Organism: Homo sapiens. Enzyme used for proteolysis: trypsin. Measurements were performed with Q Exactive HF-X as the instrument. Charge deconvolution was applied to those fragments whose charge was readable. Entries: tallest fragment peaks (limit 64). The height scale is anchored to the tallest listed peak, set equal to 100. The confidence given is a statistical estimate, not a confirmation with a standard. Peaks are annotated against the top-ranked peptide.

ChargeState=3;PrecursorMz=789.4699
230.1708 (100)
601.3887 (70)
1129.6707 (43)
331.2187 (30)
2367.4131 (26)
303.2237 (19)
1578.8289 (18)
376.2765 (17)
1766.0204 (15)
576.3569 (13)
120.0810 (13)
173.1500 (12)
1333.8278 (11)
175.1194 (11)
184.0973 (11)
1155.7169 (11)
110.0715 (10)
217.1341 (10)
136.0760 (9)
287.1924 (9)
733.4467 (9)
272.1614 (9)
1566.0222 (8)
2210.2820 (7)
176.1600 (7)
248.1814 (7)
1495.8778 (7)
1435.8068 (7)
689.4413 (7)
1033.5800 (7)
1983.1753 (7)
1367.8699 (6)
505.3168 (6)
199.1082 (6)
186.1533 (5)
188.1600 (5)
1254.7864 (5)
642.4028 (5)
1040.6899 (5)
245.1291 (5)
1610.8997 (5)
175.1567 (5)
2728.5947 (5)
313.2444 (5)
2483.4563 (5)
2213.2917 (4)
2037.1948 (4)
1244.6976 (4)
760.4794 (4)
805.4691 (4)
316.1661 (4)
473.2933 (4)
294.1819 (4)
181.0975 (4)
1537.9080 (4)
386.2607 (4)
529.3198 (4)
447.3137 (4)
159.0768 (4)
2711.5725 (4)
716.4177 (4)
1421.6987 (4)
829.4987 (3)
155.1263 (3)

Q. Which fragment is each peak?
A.
Imm-F	120.08
Imm-Y	136.08
whole tag	230.17
a1	303.22
b1	331.22
y1	376.28
y2	447.31
b3	529.32
y4	601.39
b4	642.40
y5	716.42
LDFK[+229.1629] internal	733.45
b5	805.47
y6	829.50
b7	1033.58
y8	1333.83
b9	1537.91
b11	1766.02

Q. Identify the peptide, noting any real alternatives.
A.
1) [+229.1629]-TPTLYLDFK[+229.1629]LDPGAK[+229.1629] (prob. 0.99)

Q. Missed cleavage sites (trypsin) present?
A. Missed after K9; count 1.

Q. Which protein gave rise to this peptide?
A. Pirin (PIR, O00625), residues 167 to 181.

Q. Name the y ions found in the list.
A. y1, y2, y4, y5, y6 and y8.